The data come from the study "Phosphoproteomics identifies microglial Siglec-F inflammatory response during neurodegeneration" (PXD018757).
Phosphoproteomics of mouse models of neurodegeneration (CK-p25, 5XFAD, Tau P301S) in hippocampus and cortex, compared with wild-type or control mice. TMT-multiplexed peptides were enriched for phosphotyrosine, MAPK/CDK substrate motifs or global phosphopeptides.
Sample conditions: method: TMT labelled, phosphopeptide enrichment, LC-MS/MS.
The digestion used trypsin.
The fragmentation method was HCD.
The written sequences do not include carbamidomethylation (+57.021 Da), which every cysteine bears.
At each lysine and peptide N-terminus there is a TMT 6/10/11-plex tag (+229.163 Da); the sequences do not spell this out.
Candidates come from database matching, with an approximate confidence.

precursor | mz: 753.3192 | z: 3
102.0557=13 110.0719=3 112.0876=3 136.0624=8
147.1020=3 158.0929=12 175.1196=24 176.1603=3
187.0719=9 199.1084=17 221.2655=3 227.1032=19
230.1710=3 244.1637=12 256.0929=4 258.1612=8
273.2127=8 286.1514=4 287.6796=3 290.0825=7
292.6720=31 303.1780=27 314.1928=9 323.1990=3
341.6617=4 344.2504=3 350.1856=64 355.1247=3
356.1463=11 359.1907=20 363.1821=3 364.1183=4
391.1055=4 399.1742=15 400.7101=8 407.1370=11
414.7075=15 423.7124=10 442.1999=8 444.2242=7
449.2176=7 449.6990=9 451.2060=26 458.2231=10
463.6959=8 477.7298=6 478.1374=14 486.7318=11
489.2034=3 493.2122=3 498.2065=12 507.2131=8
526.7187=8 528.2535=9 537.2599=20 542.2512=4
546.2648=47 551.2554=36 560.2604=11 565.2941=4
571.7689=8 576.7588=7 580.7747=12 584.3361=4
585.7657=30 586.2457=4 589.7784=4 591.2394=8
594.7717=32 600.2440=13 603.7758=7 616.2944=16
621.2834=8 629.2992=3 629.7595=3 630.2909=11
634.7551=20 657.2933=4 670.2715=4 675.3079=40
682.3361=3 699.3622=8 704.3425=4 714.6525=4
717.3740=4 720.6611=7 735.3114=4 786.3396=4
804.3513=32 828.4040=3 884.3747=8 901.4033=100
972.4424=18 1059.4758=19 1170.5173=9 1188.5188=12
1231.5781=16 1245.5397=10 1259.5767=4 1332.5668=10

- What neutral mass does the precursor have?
  Neutral mass = 3 × (m/z − 1.00728) = 2256.936 Da.

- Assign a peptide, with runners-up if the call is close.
  RES(ph)DESGESAPEEGGEGAR
How sure: near certain, 99%
Could also be: none

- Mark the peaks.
  102.06 is imm(E); 112.09 is imm(R-NH3); 158.09 is y1-NH3; 175.12 is y1; 187.07 is int GE; 199.11 is int PE-CO; 227.10 is int PE; 230.17 is cleaved tag; 258.16 is b2++; 286.15 is y3-NH3; 292.67 is b3-H3PO4++; 303.18 is y3; 341.66 is b3++; 350.19 is b4-H3PO4++; 356.15 is int PEE; 399.17 is b4++; 414.71 is b5-H3PO4++; 442.20 is y9-H2O++; 451.21 is y9++; 458.22 is b6-H3PO4++; 463.70 is b5++; 498.21 is b6-H2O++; 507.21 is b6++; 526.72 is b7-H2O++; 528.25 is y6-H2O; 546.26 is y6; 551.26 is b8-H3PO4++; 584.34 is b3-H3PO4; 586.25 is y12-NH3++; 591.24 is b8-H2O++; 600.24 is b8++; 630.29 is b10-H3PO4++; 634.76 is b9-H2O++; 657.29 is y7-H2O; 670.27 is b10-H2O++; 675.31 is y7; 699.36 is b4-H3PO4; 720.66 is p-H3PO4+++; 786.34 is y8-H2O; 804.35 is y8; 828.40 is b5-H3PO4; 884.37 is y9-NH3; 901.40 is y9; 972.44 is y10; 1059.48 is y11; 1188.52 is y12; 1245.54 is y13; 1259.58 is b10-H3PO4; 1332.57 is y14

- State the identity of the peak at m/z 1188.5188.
  The ion y12 gives the peak at m/z 1188.5188; it corresponds to the last 12 residues (ESAPEEGGEGAR), charge 1+.

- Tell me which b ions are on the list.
  b2, b3, b4, b5, b6 and b8.